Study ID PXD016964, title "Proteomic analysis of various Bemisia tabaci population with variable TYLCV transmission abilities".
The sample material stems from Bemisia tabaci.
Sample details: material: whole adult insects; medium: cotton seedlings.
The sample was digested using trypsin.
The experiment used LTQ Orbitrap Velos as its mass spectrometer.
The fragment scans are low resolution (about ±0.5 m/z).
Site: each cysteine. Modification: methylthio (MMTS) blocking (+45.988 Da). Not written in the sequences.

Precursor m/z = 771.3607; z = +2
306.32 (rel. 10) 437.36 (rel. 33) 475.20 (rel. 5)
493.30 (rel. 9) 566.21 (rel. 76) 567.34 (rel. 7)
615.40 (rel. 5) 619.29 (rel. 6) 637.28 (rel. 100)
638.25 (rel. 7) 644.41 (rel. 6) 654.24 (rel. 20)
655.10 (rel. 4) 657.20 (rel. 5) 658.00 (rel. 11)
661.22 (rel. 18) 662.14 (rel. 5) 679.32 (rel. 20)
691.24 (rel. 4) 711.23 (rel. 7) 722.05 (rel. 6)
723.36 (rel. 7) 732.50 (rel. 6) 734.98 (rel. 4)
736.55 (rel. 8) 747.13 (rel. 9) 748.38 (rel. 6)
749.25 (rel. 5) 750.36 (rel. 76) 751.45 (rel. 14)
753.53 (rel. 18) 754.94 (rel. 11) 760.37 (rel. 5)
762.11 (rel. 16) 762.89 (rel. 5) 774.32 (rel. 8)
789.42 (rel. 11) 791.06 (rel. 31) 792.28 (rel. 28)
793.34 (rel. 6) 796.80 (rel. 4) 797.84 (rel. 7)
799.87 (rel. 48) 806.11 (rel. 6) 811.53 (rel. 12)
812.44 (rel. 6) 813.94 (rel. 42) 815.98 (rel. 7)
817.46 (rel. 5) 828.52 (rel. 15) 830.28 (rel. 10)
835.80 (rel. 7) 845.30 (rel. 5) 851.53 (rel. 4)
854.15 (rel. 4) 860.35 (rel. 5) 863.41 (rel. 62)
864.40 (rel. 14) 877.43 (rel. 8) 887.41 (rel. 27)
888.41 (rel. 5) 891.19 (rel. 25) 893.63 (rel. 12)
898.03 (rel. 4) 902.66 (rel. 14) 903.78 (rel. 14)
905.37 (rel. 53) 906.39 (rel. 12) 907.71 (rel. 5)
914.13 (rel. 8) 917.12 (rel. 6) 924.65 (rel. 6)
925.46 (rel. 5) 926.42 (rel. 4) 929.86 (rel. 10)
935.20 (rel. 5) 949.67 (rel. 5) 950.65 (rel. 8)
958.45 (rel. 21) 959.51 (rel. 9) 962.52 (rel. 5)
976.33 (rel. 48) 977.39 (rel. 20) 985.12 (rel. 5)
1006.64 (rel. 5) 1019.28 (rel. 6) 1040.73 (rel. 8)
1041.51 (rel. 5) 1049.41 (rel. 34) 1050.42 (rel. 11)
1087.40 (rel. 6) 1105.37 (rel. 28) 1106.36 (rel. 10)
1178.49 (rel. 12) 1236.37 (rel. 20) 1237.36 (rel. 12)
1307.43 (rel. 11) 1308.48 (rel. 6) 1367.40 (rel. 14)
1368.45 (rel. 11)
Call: SFEEWLLAEMMR, probability 0.99
Molecular formula: C69H104N16O20S2
Precursor error: +0.9 ppm
Intensity explained: 61%
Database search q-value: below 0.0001
From protein: Alpha-actinin, sarcomeric (BEMITA_LOCUS5431, A0A9P0A885)
Taxon: Bemisia tabaci
Measured neutral mass: 1540.707 Da
Ion assignments: 637.28 [y5], 750.36 [y6], 566.21 [y4], 863.41 [y7], 905.37 [b7], 976.33 [b8], 1049.41 [y8], 437.36 [y3], 1105.37 [b9], 887.41 [b7-H2O], 958.45 [b8-H2O], 654.24 [y10 2+], 977.39 [b8 isotope], 679.32 [b5], 1236.37 [b10], 661.22 [b5-H2O], 762.11 [precursor-H2O 2+], 864.40 [y7 isotope], 1367.40 [b11], 751.45 [y6 isotope], 906.39 [b7 isotope], 1178.49 [y9], 1237.36 [b10 isotope], 1050.42 [y8 isotope], 1307.43 [y10], 1368.45 [b11 isotope], 306.32 [y2], 1106.36 [b9 isotope], 493.30 [b4], 959.51 [b8-H2O isotope], 774.32 [b6-H2O], 877.43 [a7], 638.25 [y5 isotope], 567.34 [y4 isotope], 1308.48 [y10 isotope], 619.29 [y5-H2O], 1087.40 [b9-H2O], 662.14 [b5-H2O isotope], 845.30 [y7-H2O], 888.41 [b7-H2O isotope], 475.20 [b4-H2O]